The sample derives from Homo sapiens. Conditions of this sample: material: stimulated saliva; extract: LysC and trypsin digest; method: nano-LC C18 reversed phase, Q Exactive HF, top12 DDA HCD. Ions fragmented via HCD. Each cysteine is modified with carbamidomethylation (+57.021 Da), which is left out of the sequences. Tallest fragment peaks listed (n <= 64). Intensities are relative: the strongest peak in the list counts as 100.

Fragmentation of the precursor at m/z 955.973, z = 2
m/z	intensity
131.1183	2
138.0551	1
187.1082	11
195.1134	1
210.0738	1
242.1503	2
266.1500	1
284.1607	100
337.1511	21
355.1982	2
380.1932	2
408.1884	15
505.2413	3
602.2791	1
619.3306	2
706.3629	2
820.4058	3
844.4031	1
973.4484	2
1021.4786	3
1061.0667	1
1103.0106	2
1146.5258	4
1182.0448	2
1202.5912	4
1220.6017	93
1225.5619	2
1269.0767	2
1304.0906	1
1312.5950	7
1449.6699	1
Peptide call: SQLSM[Oxidation]KASLENSLEETK (90%)
Modifications: oxidation on M5
Chemical formula: C78H135N21O32S
Calculated monoisotopic mass: 1909.9303 Da
Matched intensity: 35%
Backbone bonds with an ion: 4 of 16
Peak annotations: {"602.28": "y11-NH3^2", "619.33": "y5", "706.36": "y6", "820.41": "y7", "1202.59": "y11-H2O", "1220.60": "y11"}